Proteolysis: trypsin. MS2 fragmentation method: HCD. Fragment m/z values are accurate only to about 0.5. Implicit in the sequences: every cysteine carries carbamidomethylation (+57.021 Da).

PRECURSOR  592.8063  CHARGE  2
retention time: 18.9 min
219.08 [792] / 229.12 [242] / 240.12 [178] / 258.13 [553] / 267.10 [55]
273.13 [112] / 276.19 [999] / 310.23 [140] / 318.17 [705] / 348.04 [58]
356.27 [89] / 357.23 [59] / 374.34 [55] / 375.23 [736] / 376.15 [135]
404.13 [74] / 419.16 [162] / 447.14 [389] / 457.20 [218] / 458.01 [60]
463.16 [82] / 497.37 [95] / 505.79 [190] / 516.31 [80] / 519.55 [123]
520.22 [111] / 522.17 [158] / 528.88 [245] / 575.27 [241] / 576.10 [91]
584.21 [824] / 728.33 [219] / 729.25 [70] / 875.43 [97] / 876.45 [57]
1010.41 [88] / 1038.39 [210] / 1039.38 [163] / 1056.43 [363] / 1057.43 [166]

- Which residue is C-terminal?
  Lysine, symbol K.

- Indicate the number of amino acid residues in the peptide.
  Peptide length = 10 residues.

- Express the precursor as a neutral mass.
  In daltons, 1183.598, from (m/z − 1.00728) × 2.

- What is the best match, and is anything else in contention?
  {"KGSSRPDFYK": "secure"}

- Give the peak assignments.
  {"273.13": "b(3)", "310.23": "y(2)", "404.13": "y(6)-H2O²⁺", "457.20": "y(3)", "458.01": "y(3) iso1", "516.31": "b(5)", "528.88": "y(9)²⁺", "584.21": "parent-H2O²⁺", "728.33": "b(7)", "729.25": "b(7) iso1", "875.43": "b(8)", "876.45": "b(8) iso1", "1038.39": "b(9)", "1039.38": "b(9) iso1", "1056.43": "y(9)", "1057.43": "y(9) iso1"}

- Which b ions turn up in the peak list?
  b3, b5, b7, b8 and b9.